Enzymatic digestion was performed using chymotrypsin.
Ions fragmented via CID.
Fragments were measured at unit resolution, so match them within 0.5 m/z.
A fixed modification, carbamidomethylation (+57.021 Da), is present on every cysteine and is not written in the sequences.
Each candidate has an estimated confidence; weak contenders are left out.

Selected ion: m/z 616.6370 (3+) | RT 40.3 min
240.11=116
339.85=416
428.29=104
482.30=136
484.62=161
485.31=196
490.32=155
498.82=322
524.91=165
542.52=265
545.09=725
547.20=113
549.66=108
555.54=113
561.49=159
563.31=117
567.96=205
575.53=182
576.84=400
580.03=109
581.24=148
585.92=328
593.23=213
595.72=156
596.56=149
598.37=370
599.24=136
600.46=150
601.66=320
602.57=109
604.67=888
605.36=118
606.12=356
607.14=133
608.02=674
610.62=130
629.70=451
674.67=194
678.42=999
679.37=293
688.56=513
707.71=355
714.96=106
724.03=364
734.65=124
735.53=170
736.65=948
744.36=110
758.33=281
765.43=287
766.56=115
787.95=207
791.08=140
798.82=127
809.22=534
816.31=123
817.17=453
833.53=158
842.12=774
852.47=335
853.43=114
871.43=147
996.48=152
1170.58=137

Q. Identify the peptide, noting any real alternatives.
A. ACEVTHQGLSSPVTKSF [almost certain]

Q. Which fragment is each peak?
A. 482.30 y4 | 581.24 y5 +V | 678.42 y6 +P | 339.85 y6(2+) | 765.43 y7 +S | 852.47 y8 +S | 744.36 y14(2+) | 809.22 y15(2+) +E | 593.23 y16(3+) +C | 996.48 b9 | 498.82 b9(2+) | 542.52 b10(2+) +S | 1170.58 b11 +S | 585.92 b11(2+) | 734.65 b14(2+) +PVT | 798.82 b15(2+) +K | 842.12 b16(2+) +S | 563.31 y5-H2O | 576.84 b11-H2O(2+) | 679.37 y6 isotope | 766.56 y7 isotope | 853.43 y8 isotope

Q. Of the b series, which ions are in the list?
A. b9, b10, b11, b14, b15 and b16.

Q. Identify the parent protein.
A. Immunoglobulin kappa constant (IGKC, P01834), residues 86 to 102; it is shared, with other genes numbering 1.

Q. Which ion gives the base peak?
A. The signal at m/z 678.42 is annotated y6: the last 6 residues (PVTKSF), charge 1+.